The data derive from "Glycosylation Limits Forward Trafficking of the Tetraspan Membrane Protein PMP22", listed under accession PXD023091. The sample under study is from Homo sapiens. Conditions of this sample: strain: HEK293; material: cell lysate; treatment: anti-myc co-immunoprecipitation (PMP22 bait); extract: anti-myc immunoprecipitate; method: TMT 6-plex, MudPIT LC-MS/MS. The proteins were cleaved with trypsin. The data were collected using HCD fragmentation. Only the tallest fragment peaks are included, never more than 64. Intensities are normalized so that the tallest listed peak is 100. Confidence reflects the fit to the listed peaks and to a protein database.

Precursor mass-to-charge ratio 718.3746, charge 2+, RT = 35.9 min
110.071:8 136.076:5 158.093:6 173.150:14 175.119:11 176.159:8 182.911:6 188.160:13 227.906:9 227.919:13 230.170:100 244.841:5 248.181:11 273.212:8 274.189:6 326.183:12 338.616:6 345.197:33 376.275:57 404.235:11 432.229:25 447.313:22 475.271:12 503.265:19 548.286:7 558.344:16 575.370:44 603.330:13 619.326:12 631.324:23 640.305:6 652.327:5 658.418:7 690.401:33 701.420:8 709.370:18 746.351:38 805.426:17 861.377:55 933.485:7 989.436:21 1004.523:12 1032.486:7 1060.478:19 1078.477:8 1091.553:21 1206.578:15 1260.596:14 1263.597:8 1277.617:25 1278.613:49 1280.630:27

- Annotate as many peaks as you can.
  376.275 is y1 +K(+229.16), 447.313 is y2 +A, 575.370 is y3 +Q, 690.401 is y4 +D, 805.426 is y5 +D, 933.485 is y6 +Q, 1004.523 is y7 +A, 1091.553 is y8 +S, 345.197 is b1 +(+229.16)-D, 432.229 is b2 +S, 503.265 is b3 +A, 631.324 is b4 +Q, 746.351 is b5 +D, 861.377 is b6 +D, 989.436 is b7 +Q, 1060.478 is b8 +A, 558.344 is y3-NH3, 404.235 is a2, 475.271 is a3, 603.330 is a4, 709.370 is precursor-H2O^2, 230.170 is cleaved tag

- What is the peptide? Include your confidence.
  * (+229.16)-DSAQDDQAK(+229.16) (confidence 99%)